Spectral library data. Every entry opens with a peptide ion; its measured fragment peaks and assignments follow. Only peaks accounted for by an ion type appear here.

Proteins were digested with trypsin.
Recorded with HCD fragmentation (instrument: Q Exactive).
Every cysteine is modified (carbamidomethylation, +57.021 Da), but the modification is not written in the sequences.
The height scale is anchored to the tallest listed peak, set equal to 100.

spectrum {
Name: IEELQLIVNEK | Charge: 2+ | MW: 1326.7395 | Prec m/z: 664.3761
MZ,I(rel),label
102.0555,24,Imm-E
129.1026,31,y1-H2O
130.0866,17,y1-NH3
147.1130,36,y1
215.1393,95,a2
243.1342,100,b2
371.1927,15,internal ELQ
372.1773,60,b3
390.1998,44,y3
489.2669,49,y4
534.3051,42,y9-H2O++
602.3496,40,y5
715.4360,43,y6
826.4700,23,y7-NH3
843.4958,32,y7
956.5822,28,y8
1085.6224,40,y9
1214.6661,16,y10
}
Confidence in the match: confident, 99%

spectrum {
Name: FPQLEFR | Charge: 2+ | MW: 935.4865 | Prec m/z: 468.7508
MZ,I(rel),label
101.0715,11,Imm-Q
102.0557,4,Imm-E
112.0876,3,Imm-R-NH3
120.0812,76,Imm-F
158.0929,4,y1-NH3
175.1193,24,y1
198.1236,8,internal PQ-CO
217.1338,19,a2
226.1194,31,internal PQ
242.1503,4,internal QL
245.1289,10,b2
305.1618,3,y2-NH3
322.1879,28,y2
337.6853,11,y5-H2O++
339.2037,6,internal PQL
386.7040,25,y6-NH3++
395.2171,100,y6++
451.2310,18,y3
564.3154,61,y4
615.3124,1,b5
674.3643,8,y5-H2O
675.3494,19,y5-NH3
692.3741,66,y5
789.4271,34,y6
}
Confidence in the match: confident, 99%

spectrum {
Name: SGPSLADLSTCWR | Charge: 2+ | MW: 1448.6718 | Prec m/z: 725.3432
MZ,I(rel),label
175.1194,12,y1
224.1029,7,b3-H2O
242.1130,8,b3
280.1660,7,internal PSL-H2O
298.1772,6,internal PSL
311.1362,26,b4-H2O
329.1457,8,b4
361.1983,7,y2
414.2361,11,a5
424.2195,20,b5-H2O
442.2348,8,b5
484.2431,6,internal PSLAD
521.2264,11,y3
622.2802,12,y4
653.3182,15,y11++
709.3096,33,y5
822.3933,38,y6
828.4081,5,b9
937.4293,66,y7
1008.4582,100,y8
1121.5419,27,y9
1208.5714,17,y10
}
Confidence in the match: confident, 99%

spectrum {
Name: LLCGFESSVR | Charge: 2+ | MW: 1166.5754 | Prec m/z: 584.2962
MZ,I(rel),label
120.0809,8,Imm-F
133.0433,32,Imm-C(cam)
175.1192,14,y1
190.0648,1,internal CG-CO
199.1808,63,a2
218.0598,11,internal CG
227.1757,18,b2
246.1267,1,internal LC-CO
274.1221,4,internal LC
361.2213,5,y3
365.1287,8,internal CGF
387.2083,4,b3
448.2514,19,y4
462.2055,7,y8-H2O++
471.2119,17,y8++
559.2862,3,y5-H2O
577.2952,22,y5
707.3329,9,y6-NH3
724.3641,20,y6
781.3849,64,y7
923.3983,2,y8-H2O
924.3932,7,y8-NH3
941.4163,100,y8
1054.5013,11,y9
}
Confidence in the match: confident, 99%

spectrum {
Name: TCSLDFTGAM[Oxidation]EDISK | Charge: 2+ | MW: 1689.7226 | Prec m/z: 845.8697
MZ,I(rel),label
120.0814,7,Imm-F
129.1031,7,y1-H2O
147.1135,17,y1
234.0913,27,a2
234.1452,27,y2
262.0857,100,b2
298.1417,6,internal SLD-H2O
316.1524,5,internal SLD
331.1086,36,b3-H2O
347.2300,5,y3
349.1183,42,b3
444.1939,19,b4-H2O
462.2597,7,y4
559.2162,5,b5-H2O
577.2334,20,b5
591.3015,15,y5
738.3386,13,y6
802.3968,26,y8-CH4SO
809.3747,14,y7
866.3945,68,y8
903.4493,31,y9-CH4SO
967.4430,68,y9
1050.5146,23,y10-CH4SO
1114.5173,50,y10
1165.5487,26,y11-CH4SO
1229.5356,57,y11
1278.6277,5,y12-CH4SO
1342.6348,14,y12
1365.6555,22,y13-CH4SO
1429.6447,34,y13
}
Confidence in the match: confident, 99%

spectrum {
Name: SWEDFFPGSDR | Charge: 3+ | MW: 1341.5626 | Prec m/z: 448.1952
MZ,I(rel),label
120.0812,100,Imm-F
155.0811,3,internal PG
158.0926,2,y1-NH3
159.0919,7,Imm-W
175.1194,12,y1
242.1129,1,internal PGS
245.0776,2,internal ED
246.1240,8,a2
266.1301,23,y5++
274.1193,12,b2
316.1296,1,internal WE
377.1764,5,y3
403.1648,3,b3
417.1766,2,y4-NH3
431.1539,1,internal WED
434.2010,26,y4
513.2451,2,y5-H2O
514.2289,2,y5-NH3
518.1920,7,b4
531.2531,52,y5
637.2646,2,a5
647.2491,1,b5-H2O
665.2590,1,b5
}
Confidence in the match: confident, 99%